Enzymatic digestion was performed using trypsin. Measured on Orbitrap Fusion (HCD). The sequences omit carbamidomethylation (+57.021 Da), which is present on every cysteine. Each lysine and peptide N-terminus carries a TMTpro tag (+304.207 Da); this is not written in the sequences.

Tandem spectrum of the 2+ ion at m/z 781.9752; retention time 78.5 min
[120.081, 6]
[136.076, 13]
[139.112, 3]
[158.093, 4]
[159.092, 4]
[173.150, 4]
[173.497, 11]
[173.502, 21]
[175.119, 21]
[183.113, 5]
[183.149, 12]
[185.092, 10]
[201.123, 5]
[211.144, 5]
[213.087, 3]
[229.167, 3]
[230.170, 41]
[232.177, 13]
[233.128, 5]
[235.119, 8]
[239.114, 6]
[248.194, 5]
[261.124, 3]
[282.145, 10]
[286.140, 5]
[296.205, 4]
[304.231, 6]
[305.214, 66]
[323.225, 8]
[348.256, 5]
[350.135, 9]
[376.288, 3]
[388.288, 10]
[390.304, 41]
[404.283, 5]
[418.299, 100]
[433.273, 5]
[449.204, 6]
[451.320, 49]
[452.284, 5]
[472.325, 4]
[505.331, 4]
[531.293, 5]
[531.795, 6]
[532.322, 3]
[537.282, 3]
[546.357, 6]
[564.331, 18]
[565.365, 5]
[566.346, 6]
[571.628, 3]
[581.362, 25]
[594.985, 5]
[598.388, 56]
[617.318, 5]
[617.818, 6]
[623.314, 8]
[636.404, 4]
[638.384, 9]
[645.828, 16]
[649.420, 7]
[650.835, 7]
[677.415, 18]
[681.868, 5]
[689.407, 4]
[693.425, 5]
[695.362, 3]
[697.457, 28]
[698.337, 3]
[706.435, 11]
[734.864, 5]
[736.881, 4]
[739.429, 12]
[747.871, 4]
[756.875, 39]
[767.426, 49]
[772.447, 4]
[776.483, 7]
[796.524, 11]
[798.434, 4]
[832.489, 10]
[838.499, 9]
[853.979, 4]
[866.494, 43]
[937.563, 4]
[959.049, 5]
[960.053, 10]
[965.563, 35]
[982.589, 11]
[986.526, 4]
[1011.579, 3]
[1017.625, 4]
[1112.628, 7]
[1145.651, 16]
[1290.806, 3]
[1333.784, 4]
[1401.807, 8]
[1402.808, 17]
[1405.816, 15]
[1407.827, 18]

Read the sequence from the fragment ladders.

The neutral mass of the precursor (m/z 781.9752, 2+) is 1561.936 Da.

y ions, from the C-terminus, starting at water plus a proton (19.018):
y1 451.320: +432.302 = K(+304.21)
y2 598.388: +147.068 = F
y3 697.457: +99.069 = V
y4 796.524: +99.067 = V
y? 982.589: +186.065 = a mass that would fit W, or A + D, or E + G
y? 1145.651: +163.062 = Y
Difference between MH+ and the last y ion: 417.29 = L/I with the terminal +304.21

b series (read from the N-terminus; start 1.007, a proton):
b1 418.299: +417.292 = L/I with the terminal +304.21
b2 581.362: +163.063 = Y
b3 638.384: +57.022 = G
b4 767.426: +129.042 = E
b5 866.494: +99.068 = V
b6 965.563: +99.069 = V
b7 1112.628: +147.065 = F
Taking water and the last b ion from MH+ leaves 432.30 = K(+304.21)

The matched sequence, IYGEVVFK, has a theoretical mass of 1561.937 Da. Note that the steps do not separate L from I.

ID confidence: high
Fragment annotation:
120.081  immonium F
136.076  immonium Y
286.140  internal GEV
305.214  intact tag
350.135  internal YGE
390.304  a1
418.299  b1
449.204  internal YGEV
451.320  y1
581.362  b2
598.388  y2
638.384  b3
697.457  y3
739.429  a4
767.426  b4
796.524  y4
838.499  a5
866.494  b5
937.563  a6
965.563  b6
982.589  y6
1112.628  b7
1145.651  y7